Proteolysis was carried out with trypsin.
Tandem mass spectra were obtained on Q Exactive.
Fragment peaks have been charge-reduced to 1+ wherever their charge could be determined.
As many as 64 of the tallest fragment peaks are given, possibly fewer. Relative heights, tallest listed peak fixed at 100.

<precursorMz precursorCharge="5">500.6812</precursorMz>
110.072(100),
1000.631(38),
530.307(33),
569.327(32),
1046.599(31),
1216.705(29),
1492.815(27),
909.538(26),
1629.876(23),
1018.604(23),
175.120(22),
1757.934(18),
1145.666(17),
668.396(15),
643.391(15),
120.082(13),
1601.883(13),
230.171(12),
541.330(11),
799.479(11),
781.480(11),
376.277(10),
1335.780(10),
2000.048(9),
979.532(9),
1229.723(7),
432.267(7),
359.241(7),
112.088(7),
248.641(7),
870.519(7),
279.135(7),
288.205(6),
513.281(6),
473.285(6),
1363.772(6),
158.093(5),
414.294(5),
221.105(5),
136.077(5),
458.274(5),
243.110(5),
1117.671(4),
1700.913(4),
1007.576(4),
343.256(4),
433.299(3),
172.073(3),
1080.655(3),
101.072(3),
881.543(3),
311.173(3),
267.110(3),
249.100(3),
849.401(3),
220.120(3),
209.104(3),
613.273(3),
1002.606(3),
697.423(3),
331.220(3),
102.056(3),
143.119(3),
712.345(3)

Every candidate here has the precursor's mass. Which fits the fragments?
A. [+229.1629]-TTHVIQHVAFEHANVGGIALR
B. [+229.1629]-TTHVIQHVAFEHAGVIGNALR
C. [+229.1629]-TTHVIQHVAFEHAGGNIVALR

Answer: B, [+229.1629]-TTHVIQHVAFEHAGVIGNALR.

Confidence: very high, 99%
Ions assigned: y1 = 175.120, y2 = 288.205, y3 = 359.241, y4 = 473.285, y5 = 530.307, y6 = 643.391, y8 = 799.479, y9 = 870.519, y10 = 1007.576, b1 = 331.220, b2 = 432.267, b3 = 569.327, b4 = 668.396, b5 = 781.480, b6 = 909.538, b7 = 1046.599, b8 = 1145.666, b9 = 1216.705, b10 = 1363.772, b11 = 1492.815, b12 = 1629.876, b13 = 1700.913, b14 = 1757.934, y1-NH3 = 158.093, y5-NH3 = 513.281, a3 = 541.330, a6 = 881.543, a7 = 1018.604, a8 = 1117.671, a10 = 1335.780, a12 = 1601.883, int GN = 172.073, int HA = 209.104, int GNA = 243.110, int EH-H2O = 249.100, int EH = 267.110, Imm-Q = 101.072, Imm-E = 102.056, Imm-H = 110.072, Imm-R-NH3 = 112.088, Imm-F = 120.082, tag ion = 230.171